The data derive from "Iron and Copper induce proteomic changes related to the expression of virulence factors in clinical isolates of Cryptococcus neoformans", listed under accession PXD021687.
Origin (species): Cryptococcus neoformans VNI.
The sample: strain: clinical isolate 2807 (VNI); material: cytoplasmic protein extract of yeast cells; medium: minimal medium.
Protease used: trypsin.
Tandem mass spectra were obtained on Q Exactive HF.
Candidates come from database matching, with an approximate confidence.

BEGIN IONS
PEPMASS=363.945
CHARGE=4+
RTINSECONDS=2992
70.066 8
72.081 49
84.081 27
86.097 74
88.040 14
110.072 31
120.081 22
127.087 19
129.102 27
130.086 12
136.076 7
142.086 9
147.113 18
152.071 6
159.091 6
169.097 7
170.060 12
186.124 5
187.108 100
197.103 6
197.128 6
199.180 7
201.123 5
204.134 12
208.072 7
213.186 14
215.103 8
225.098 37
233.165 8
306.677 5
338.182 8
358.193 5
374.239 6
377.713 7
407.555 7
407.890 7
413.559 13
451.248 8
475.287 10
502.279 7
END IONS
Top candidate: DVSHIFAAHTAVGK (very strong)
PTMs: none; Molecular formula: C65H101N19O19; Bonds covered: 8 of 13; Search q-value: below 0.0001; From protein: Probable electron transfer flavoprotein subunit alpha (CNAG_06806, J9VKA2); Taxon: Cryptococcus neoformans; Measured neutral mass: 1451.751 Da; Residues the ladder does not order: D1-V2, S3-I5, A11-V12
Fragment matches: 147.113 -> y1, 204.134 -> y2, 374.239 -> y4, 475.287 -> y5, 306.677 -> y6²⁺, 377.713 -> y8²⁺, 451.248 -> y9²⁺, 413.559 -> y12³⁺, 215.103 -> b2, 129.102 -> y1-H2O, 130.086 -> y1-NH3, 186.124 -> y2-H2O, 88.040 -> a1, 187.108 -> a2, 197.103 -> SH-CO internal, 225.098 -> SH internal, 338.182 -> SHI internal, 72.081 -> imm V, 84.081 -> imm K-NH3, 86.097 -> imm L/I, 110.072 -> imm H, 120.081 -> imm F